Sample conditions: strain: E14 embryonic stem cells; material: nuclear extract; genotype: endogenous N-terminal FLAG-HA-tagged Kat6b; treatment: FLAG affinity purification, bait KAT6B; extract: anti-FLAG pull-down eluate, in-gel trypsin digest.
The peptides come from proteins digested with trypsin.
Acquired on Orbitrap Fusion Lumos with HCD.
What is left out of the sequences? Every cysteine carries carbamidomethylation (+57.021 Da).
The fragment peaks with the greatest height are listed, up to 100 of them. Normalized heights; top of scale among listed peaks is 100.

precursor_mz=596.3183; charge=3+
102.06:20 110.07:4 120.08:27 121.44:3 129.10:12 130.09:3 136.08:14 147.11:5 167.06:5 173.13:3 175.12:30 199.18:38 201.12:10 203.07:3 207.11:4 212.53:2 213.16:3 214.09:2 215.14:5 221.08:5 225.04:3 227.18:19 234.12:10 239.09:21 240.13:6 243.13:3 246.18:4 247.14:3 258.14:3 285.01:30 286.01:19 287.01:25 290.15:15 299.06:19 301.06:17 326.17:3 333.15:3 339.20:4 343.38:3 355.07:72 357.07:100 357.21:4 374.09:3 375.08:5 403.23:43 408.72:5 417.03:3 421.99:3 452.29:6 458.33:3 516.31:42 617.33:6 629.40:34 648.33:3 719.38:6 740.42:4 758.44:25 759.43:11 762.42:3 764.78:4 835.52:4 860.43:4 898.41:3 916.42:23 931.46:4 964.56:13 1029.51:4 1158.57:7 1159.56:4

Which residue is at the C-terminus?
R = arginine.

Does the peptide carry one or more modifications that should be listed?
None to report.

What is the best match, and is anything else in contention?
EKVISDEDLELLLDR
Certainty: 0.99

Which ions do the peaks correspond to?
[(102.06, "a1"), (175.12, "y1"), (240.13, "b2-H2O"), (258.14, "b2"), (290.15, "y2"), (339.20, "b3-H2O"), (357.21, "b3"), (403.23, "y3"), (452.29, "b4-H2O"), (516.31, "y4"), (629.40, "y5"), (740.42, "y6-H2O"), (758.44, "y6"), (898.41, "b8-H2O"), (916.42, "b8"), (1029.51, "b9")]

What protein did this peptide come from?
Lymphocyte-specific helicase (Hells, Q60848), residues 772 to 786.